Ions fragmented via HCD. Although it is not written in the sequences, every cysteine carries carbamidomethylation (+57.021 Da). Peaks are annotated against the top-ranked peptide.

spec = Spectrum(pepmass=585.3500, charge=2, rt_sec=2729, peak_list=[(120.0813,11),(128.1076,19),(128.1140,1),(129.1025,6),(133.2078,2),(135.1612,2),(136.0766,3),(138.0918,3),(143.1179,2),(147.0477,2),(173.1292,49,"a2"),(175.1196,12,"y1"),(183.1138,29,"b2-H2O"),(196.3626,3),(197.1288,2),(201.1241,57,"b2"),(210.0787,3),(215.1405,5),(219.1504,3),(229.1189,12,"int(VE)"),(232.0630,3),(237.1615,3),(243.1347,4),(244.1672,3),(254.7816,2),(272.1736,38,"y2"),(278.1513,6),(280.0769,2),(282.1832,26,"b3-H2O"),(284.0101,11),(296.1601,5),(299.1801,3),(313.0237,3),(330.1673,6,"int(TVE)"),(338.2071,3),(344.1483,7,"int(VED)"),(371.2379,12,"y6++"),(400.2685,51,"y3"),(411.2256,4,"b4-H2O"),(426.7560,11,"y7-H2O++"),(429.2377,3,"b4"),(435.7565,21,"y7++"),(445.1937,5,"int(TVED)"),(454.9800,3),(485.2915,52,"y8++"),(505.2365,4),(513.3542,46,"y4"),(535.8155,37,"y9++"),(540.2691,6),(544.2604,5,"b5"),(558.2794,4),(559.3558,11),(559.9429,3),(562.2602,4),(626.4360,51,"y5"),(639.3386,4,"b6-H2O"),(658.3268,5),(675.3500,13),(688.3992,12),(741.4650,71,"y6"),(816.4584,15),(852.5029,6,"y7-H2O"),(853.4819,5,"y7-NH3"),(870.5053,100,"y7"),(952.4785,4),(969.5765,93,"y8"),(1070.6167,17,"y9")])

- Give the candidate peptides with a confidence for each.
  VTVEDLIKPR
Estimated probability: 0.99
Runners-up: nothing close

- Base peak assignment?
  At m/z 870.5053: y7, corresponding to the last 7 residues (EDLIKPR), charge 1+.